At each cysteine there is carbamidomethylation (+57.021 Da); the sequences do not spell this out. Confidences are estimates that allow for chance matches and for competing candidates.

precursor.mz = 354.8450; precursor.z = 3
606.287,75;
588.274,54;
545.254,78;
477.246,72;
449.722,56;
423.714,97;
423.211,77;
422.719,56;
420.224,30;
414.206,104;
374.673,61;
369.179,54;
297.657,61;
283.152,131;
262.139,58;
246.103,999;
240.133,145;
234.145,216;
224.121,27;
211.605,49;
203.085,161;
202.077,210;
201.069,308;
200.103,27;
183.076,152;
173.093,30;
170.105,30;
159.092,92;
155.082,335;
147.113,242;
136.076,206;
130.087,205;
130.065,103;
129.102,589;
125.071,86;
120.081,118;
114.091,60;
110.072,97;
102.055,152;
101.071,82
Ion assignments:
147.113: y1+
234.145: y2+
420.224: y3+
477.246: y4+
606.287: y5+
129.102: y1-H2O+
130.087: y1-NH3+
588.274: y5-H2O+
422.719: y7-H2O++
423.211: y7-NH3++
183.076: b2-H2O+
102.055: a1+
173.093: a2+
101.071: imm(Q)
159.092: imm(W)
Match: EAQKEGWSK (secure)
Modifications: none
Calculated mass: 1061.5142 Da
Share of listed intensity explained: 37%
Bond coverage: 5 of 8
From protein: Elongation factor Ts, mitochondrial (TSFM, P43897)
Residues: 85-93

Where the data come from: In terms of species, the sample is from Homo sapiens. Conditions of this sample: method: Q Exactive, LC-MS/MS. Peptides were produced with trypsin as the protease. These are HCD spectra.